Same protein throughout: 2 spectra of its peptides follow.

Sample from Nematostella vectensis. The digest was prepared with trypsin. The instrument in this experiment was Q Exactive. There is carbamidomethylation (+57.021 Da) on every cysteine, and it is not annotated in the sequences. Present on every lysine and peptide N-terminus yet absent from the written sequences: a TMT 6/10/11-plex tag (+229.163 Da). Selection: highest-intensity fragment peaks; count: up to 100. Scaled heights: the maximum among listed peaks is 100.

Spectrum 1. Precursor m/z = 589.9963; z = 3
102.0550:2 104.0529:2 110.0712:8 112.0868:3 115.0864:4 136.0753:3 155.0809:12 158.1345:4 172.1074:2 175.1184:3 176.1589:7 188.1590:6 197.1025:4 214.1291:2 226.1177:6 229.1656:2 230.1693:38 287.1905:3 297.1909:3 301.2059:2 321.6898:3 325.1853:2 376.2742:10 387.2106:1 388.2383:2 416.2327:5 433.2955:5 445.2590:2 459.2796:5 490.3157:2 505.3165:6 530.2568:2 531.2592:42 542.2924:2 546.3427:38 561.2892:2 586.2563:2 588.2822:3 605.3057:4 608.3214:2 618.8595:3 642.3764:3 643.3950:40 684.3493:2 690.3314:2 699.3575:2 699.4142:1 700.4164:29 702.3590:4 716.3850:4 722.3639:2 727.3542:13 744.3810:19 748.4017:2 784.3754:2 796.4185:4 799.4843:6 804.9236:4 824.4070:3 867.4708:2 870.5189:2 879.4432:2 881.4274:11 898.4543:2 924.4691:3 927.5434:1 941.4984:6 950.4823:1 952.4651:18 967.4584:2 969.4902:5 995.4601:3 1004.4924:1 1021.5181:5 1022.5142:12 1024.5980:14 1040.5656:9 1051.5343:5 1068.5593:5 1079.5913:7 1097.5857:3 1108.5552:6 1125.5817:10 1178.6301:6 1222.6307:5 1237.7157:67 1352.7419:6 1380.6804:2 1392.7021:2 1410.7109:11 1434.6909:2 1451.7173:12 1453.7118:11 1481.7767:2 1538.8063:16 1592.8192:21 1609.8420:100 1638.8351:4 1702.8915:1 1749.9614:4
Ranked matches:
1) GEDGRPGAVGPP[Oxidation]GK (90%)
Peak annotations: 102.0550: imm. E; 112.0868: imm. R-NH3; 155.0809: int(PG); 214.1291: int(GR); 226.1177: int(PGA); 230.1693: intact tag; 287.1905: b1; 325.1853: int(PGAV); 376.2742: y1; 388.2383: a2; 416.2327: b2; 433.2955: y2; 531.2592: b3; 546.3427: y3; 588.2822: b4; 643.3950: y4; 700.4164: y5; 716.3850: a5; 727.3542: b5-NH3; 744.3810: b5; 799.4843: y6; 824.4070: b6-NH3; 870.5189: y7; 881.4274: b7-NH3; 898.4543: b7; 927.5434: y8; 941.4984: a8; 952.4651: b8-NH3; 969.4902: b8; 1024.5980: y9; 1040.5656: a9; 1051.5343: b9-NH3; 1068.5593: b9; 1097.5857: a10; 1108.5552: b10-NH3; 1125.5817: b10; 1222.6307: b11; 1237.7157: y11; 1352.7419: y12; 1392.7021: b13; 1481.7767: y13

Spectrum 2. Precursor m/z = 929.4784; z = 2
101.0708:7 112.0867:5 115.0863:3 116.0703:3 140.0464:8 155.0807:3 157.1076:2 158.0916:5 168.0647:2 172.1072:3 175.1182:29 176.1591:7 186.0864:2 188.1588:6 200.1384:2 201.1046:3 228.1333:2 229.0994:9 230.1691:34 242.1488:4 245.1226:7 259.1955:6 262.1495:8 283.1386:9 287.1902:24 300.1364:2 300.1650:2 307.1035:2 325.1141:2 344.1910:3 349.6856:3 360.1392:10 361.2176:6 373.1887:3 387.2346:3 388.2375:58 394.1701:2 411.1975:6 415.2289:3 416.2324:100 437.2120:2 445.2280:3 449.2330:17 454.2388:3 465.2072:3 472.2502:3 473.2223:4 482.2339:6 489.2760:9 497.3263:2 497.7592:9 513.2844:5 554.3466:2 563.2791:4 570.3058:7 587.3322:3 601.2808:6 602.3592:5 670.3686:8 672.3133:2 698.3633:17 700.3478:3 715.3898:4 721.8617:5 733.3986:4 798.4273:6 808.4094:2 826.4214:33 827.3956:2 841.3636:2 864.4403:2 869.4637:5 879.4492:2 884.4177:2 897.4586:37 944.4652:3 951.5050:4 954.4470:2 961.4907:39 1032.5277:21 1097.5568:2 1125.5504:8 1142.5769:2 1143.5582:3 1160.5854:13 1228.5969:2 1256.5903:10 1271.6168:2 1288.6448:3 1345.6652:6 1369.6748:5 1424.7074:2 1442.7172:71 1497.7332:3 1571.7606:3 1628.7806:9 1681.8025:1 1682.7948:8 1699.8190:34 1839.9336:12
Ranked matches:
1) GEPGQQAPMMIQVSR (99%)
Peak annotations: 101.0708: imm. Q; 112.0867: imm. R-NH3; 155.0807: int(PG); 157.1076: y1-H2O; 158.0916: y1-NH3; 175.1182: y1; 186.0864: int(GQ); 200.1384: int(QV-CO); 201.1046: int(PM-CO); 228.1333: int(QV); 229.0994: int(PM); 230.1691: intact tag; 242.1488: int(IQ); 245.1226: y2-NH3; 259.1955: a1; 262.1495: y2; 283.1386: int(PGQ); 287.1902: b1; 300.1364: int(APM); 344.1910: y3-NH3; 360.1392: int(PMM); 361.2176: y3; 373.1887: int(MIQ); 388.2375: a2; 411.1975: int(PGQQ); 416.2324: b2; 472.2502: y4-NH3; 473.2223: int(PMMI); 482.2339: int(PGQQA); 489.2760: y4; 513.2844: b3; 570.3058: b4; 601.2808: int(PMMIQ); 602.3592: y5; 670.3686: a5; 698.3633: b5; 700.3478: int(PMMIQV); 715.3898: y6-H2O; 721.8617: y13++; 733.3986: y6; 798.4273: a6; 808.4094: b6-H2O; 826.4214: b6; 864.4403: y7; 869.4637: a7; 879.4492: b7-H2O; 897.4586: b7; 944.4652: y8-NH3; 961.4907: y8; 1032.5277: y9; 1097.5568: a9; 1125.5504: b9; 1142.5769: y10-H2O; 1143.5582: y10-NH3; 1160.5854: y10; 1228.5969: a10; 1256.5903: b10; 1271.6168: y11-NH3; 1288.6448: y11; 1345.6652: y12; 1369.6748: b11; 1424.7074: y13-H2O; 1442.7172: y13; 1497.7332: b12; 1571.7606: y14

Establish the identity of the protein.
Fibrillar collagen NC1 domain-containing protein (NEMVEDRAFT_v1g205652, A7S288).

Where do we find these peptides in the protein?
GEDGRPGAVGPPGK (854-867), GEPGQQAPMMIQVSR (1084-1098).

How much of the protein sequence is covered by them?
Of the 1448 residues in the protein, the peptides cover 29, or 2%.